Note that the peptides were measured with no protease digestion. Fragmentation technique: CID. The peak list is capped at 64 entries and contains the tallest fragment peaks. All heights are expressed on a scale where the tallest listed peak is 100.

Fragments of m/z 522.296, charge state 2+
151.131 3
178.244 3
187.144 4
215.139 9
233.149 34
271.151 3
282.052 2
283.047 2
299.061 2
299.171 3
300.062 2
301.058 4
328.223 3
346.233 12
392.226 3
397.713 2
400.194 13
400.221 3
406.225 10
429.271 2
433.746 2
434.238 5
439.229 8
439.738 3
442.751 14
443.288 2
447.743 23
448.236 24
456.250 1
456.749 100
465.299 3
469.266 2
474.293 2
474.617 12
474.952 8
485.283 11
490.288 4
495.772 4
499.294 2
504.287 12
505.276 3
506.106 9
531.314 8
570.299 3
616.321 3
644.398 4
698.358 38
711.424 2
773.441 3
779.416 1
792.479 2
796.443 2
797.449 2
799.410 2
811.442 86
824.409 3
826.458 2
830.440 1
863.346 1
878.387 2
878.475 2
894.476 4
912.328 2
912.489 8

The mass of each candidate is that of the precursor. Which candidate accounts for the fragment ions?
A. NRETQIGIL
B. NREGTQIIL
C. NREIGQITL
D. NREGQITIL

C.

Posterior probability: 99%
Interpreted peaks: y2-H2O (215.139), y2 (233.149), b2 (271.151), internal IGQ (299.171), y3-H2O (328.223), y3 (346.233), b7-NH3 2+ (397.713), b3 (400.194), internal GQIT (400.221), b7 2+ (406.225), b8-H2O 2+ (447.743), b8-NH3 2+ (448.236), b8 2+ (456.749), y4 (474.293), y5 (531.314), b5 (570.299), y6 (644.398), b6 (698.358), y7 (773.441), b7 (811.442), b8-H2O (894.476), b8 (912.489)